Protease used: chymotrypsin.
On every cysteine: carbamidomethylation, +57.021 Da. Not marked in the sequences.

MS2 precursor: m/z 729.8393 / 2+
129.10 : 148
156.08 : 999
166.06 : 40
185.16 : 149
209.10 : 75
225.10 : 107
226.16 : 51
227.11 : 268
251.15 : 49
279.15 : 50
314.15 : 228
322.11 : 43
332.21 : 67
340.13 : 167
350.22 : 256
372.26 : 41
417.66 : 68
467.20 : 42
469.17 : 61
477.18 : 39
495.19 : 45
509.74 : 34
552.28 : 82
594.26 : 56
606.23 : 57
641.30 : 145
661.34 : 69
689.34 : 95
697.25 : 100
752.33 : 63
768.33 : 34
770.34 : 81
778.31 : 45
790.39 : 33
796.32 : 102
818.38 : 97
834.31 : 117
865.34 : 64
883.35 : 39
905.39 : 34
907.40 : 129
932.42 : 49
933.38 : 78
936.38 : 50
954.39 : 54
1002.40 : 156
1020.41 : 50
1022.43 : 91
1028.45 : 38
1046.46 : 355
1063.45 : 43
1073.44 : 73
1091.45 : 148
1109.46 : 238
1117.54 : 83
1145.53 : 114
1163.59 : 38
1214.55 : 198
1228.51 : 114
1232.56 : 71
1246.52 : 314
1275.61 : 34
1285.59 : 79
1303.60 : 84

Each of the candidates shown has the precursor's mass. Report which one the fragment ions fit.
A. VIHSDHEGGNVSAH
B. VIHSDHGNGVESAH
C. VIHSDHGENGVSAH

Candidate A: VIHSDHEGGNVSAH. Ion matches (b and y): 18 for A, 14 for B and 15 for C.

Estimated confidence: 0.99
Assigned peaks: 156.08 is y1 | 185.16 is a2 | 209.10 is y2-H2O | 225.10 is int. HS | 227.11 is y2 | 251.15 is int. IH | 314.15 is y3 | 322.11 is int. HSD-H2O | 332.21 is b3-H2O | 340.13 is int. HSD | 350.22 is b3 | 469.17 is int. SDHE | 477.18 is int. HSDH | 552.28 is b5 | 641.30 is y7 | 661.34 is a6 | 689.34 is b6 | 752.33 is y8-H2O | 770.34 is y8 | 790.39 is a7 | 818.38 is b7 | 907.40 is y9 | 932.42 is b9 | 1022.43 is y10 | 1028.45 is b10-H2O | 1046.46 is b10 | 1091.45 is y11-H2O | 1109.46 is y11 | 1117.54 is a11 | 1145.53 is b11 | 1214.55 is b12-H2O | 1228.51 is y12-H2O | 1232.56 is b12 | 1246.52 is y12 | 1275.61 is a13 | 1285.59 is b13-H2O | 1303.60 is b13